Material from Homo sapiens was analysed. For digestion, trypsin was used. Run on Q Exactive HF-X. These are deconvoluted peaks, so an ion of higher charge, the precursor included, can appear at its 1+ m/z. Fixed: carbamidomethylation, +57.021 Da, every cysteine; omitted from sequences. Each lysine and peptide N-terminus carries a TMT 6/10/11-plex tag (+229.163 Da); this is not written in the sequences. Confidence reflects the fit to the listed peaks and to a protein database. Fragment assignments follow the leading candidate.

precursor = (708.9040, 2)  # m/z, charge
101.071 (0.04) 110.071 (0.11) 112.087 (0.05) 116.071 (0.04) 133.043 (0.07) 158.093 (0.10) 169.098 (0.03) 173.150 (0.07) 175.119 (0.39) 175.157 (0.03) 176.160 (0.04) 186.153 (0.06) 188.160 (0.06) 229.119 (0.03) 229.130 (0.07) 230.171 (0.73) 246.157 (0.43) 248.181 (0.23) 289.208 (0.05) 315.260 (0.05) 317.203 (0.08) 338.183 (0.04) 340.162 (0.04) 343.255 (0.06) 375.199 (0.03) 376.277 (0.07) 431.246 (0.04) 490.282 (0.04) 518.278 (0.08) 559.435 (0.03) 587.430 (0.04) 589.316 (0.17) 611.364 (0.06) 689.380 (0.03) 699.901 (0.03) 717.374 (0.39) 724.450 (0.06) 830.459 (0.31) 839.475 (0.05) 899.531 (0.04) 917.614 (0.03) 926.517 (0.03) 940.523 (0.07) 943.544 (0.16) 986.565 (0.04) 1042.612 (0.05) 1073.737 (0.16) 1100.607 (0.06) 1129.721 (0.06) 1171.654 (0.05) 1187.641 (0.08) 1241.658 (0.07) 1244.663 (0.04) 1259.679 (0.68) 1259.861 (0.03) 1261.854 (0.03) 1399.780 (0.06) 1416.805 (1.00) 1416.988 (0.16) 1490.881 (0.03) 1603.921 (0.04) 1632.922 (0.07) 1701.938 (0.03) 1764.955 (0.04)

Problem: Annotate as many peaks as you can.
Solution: 101.071: Q immonium, 112.087: R-NH3 immonium, 158.093: y1-NH3, 175.119: y1, 229.130: y2-NH3, 230.171: whole tag, 246.157: y2, 289.208: a1, 317.203: b1, 375.199: y3, 431.246: b2, 490.282: a3, 518.278: b3, 589.316: b4, 689.380: a5, 699.901: prec-H2O++, 717.374: b5, 830.459: b6, 899.531: y8, 926.517: b7-NH3, 943.544: b7, 986.565: y9, 1042.612: b8, 1100.607: y10, 1171.654: b9, 1416.805: prec

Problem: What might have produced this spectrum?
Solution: SNSAQLLVEAR
Estimated confidence: very strong

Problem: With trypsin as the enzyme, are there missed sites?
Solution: Missed sites: 0.

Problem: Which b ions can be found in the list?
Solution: b1, b2, b3, b4, b5, b6, b7, b8 and b9.